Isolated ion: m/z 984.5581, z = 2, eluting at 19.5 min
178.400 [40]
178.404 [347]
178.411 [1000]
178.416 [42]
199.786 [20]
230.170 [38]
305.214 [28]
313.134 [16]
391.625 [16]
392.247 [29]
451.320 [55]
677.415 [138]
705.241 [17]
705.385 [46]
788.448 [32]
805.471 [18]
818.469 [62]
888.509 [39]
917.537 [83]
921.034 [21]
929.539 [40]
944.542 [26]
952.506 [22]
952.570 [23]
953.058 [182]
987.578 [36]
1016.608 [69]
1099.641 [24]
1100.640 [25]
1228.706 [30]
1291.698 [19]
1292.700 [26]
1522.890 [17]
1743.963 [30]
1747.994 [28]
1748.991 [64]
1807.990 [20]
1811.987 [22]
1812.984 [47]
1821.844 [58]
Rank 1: [TMTpro]-SQGQLVVM[Oxidation]QPEK[TMTpro]
Confidence: very strong
PTMs: a TMTpro tag on the N-terminus, oxidation on M8 and a TMTpro tag on K12; Theoretical neutral mass: 1967.1007 Da; Precursor mass error: +0.5 ppm; Share of listed intensity explained: 26%; Protein: Protein disulfide-isomerase A4 (PDIA4, P13667); Measured neutral mass: 1967.102 Da; Stretches of unproven order: Q2-Q4, P10-E11
Annotation:
178.400 [40] [?]
178.404 [347] [?]
178.411 [1000] [?]
178.416 [42] [?]
199.786 [20] [?]
230.170 [38] [?]
305.214 [28] [whole tag]
313.134 [16] [?]
391.625 [16] [?]
392.247 [29] [b1]
451.320 [55] [y1]
677.415 [138] [y3]
705.241 [17] [?]
705.385 [46] [b4]
788.448 [32] [y4-17]
805.471 [18] [y4]
818.469 [62] [b5]
888.509 [39] [y5-64]
917.537 [83] [b6]
921.034 [21] [?]
929.539 [40] [?]
944.542 [26] [?]
952.506 [22] [y5]
952.570 [23] [?]
953.058 [182] [?]
987.578 [36] [y6-64]
1016.608 [69] [b7]
1099.641 [24] [b8-64]
1100.640 [25] [b8-64 M+1]
1228.706 [30] [?]
1291.698 [19] [b9]
1292.700 [26] [b9 M+1]
1522.890 [17] [?]
1743.963 [30] [?]
1747.994 [28] [?]
1748.991 [64] [?]
1807.990 [20] [?]
1811.987 [22] [?]
1812.984 [47] [?]
1821.844 [58] [?]

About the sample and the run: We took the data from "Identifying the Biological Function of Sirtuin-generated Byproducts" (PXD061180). Source species: Homo sapiens. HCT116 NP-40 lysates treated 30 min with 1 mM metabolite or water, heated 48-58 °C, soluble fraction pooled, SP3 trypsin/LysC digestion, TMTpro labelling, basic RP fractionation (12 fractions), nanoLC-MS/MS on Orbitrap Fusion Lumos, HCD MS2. The protein sample was treated with trypsin for digestion. The peptide ions were fragmented by HCD; the mass spectrometer was Orbitrap Fusion Lumos.